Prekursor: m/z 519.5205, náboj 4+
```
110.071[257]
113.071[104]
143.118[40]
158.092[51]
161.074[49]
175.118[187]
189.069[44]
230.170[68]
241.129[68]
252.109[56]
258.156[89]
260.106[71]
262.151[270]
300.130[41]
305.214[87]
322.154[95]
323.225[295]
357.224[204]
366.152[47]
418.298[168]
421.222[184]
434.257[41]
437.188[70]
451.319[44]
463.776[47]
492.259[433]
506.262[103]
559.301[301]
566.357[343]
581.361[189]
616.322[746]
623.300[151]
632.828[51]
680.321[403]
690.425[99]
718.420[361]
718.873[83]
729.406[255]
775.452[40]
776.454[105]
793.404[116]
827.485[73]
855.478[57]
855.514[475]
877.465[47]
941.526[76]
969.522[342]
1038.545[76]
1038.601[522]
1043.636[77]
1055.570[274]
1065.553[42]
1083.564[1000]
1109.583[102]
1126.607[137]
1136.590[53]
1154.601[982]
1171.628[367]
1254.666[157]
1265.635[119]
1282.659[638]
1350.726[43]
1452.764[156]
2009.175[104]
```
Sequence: (tmtpro)-LYHHNNAQLGMAVM(ox)R
How sure: 0.99
Could also be: nothing close
Modifications: a TMTpro tag on the N-terminus and oxidation on M14
Elemental formula: C83[13C]7H144N26[15N]2O24S2
Calculated mass: 2074.0525 Da
Backbone bonds with an ion: 14 of 14
From protein: Histone-lysine N-methyltransferase Smyd1 (Smyd1, P97443)
Protein positions: 384-398
Protein's organism: Mus musculus
Observed mass: 2074.053 Da
Fragment matches:
110.071,imm. H
158.092,y1-NH3
161.074,int GM-CO
175.118,y1
189.069,int GM
252.109,int HN
258.156,y2-CH4SO
260.106,int GMA
300.130,int NNA
305.214,whole tag
322.154,y2
357.224,y3-CH4SO
366.152,int HNN
418.298,b1
421.222,y3
437.188,int HNNA
492.259,y4
559.301,y5-CH4SO
581.361,b2
616.322,y6-CH4SO
623.300,y5
632.828,b8-H2O^2
680.321,y6
690.425,a3
718.420,b3
729.406,y7-CH4SO
793.404,y7
827.485,a4
855.478,b4
877.465,b13^2
941.526,a5
969.522,b5
1055.570,a6
1065.553,b6-H2O
1083.564,b6
1126.607,a7
1136.590,b7-H2O
1154.601,b7
1254.666,a8
1265.635,b8-NH3
1282.659,b8
1452.764,b10

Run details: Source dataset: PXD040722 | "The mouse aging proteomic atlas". Material from Mus musculus was analysed. Conditions of this sample: strain: C57BL/6J; genotype: wild type; mixed in run: ages 6, 15, 24 and 30 months. Enzyme used for proteolysis: trypsin. Instrument used: Orbitrap Fusion Lumos.